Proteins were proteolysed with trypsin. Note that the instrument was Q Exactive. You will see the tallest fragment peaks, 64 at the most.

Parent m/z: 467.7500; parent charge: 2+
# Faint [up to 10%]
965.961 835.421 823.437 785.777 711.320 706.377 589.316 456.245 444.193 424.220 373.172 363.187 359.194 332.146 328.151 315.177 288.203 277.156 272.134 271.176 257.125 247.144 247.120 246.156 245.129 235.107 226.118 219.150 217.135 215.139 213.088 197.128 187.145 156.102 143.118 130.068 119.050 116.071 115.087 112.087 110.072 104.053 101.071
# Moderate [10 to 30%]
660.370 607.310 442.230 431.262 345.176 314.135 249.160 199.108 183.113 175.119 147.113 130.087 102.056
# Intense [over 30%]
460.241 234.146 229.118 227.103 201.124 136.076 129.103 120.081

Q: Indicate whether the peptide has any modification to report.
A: None.

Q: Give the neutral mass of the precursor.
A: 933.485 Da. Working: subtract the proton mass 1.00728 from the m/z, then multiply by 2.

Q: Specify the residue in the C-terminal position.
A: The residue is lysine (K).

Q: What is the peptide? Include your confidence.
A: VEVFPESK (confidence 0.99)

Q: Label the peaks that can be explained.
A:
y4	460.241
a2	201.124
b2	229.118
y2	234.146
imm F	120.081
y1-H2O	129.103
internal-PE	227.103
y5	607.310
imm E	102.056
internal-PES	314.135
internal-PE-CO	199.108
y1	147.113
y4-H2O	442.230
y3-H2O	345.176
y1-NH3	130.087
y3	363.187
internal-VF-CO	219.150
y6	706.377
internal-FP-CO	217.135
internal-FP	245.129
internal-VF	247.144
y7	835.421

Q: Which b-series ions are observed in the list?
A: b2.